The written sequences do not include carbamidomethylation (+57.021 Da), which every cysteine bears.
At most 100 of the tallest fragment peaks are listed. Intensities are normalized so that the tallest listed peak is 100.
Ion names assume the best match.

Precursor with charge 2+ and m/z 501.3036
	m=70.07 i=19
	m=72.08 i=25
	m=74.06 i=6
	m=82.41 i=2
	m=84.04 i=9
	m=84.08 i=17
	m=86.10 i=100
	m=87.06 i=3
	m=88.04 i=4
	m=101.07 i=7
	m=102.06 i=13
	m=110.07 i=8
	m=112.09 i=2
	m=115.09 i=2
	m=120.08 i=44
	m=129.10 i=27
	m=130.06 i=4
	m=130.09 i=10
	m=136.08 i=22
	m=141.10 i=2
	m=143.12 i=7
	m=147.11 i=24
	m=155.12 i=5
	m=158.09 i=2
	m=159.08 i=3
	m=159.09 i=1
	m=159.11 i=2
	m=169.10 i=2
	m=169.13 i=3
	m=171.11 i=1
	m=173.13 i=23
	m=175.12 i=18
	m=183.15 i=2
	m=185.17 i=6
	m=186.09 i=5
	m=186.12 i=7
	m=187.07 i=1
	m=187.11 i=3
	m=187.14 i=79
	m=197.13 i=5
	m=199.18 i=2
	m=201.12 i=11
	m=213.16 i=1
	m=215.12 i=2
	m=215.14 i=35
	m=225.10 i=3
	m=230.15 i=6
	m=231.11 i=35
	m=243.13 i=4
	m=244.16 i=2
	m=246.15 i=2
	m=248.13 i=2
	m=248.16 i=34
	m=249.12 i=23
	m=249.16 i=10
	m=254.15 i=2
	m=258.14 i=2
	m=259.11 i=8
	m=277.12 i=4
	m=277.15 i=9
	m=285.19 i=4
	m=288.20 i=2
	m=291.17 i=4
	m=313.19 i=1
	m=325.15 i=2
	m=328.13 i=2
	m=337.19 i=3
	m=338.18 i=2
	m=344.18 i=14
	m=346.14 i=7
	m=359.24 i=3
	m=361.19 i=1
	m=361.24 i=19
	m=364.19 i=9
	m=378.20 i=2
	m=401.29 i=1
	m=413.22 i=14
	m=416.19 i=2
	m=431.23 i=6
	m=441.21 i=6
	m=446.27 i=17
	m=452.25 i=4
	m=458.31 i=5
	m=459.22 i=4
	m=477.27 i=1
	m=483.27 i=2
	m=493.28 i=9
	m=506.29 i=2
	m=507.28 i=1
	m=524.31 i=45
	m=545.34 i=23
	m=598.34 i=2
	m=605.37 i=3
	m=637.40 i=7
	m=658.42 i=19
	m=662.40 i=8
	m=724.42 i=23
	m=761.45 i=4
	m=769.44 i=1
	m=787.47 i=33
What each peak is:
72.08	imm. V
74.06	a1
84.04	imm. E-H2O
86.10	imm. L/I
102.06	imm. E
112.09	imm. R-NH3
158.09	y1-NH3
175.12	y1
187.14	a2
197.13	b2-H2O
215.14	b2
246.15	y2
344.18	b3
359.24	y3
446.27	y4
545.34	y5
658.42	y6
787.47	y7
Interpretation: TLEIVSLAR
Certainty: high, 99%
Alternative assignments: n/a
Modifications: none | Mass error: +0.9 ppm | Share of listed intensity explained: 39% | Bonds covered: 7 of 8 | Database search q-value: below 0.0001 | Source protein: Ubiquitin-like modifier-activating enzyme ATG7 (A0A7M7QXX2) | Protein positions: 201-209 | Protein's organism: Nasonia vitripennis | Measured neutral mass: 1000.593 Da

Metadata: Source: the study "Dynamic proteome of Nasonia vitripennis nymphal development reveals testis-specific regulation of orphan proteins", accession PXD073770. The sample comes from Nasonia vitripennis. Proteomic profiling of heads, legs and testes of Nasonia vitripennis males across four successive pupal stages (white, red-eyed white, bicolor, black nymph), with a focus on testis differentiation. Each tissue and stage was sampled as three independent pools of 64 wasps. Digestion enzyme: trypsin. Instrument | Q Exactive HF.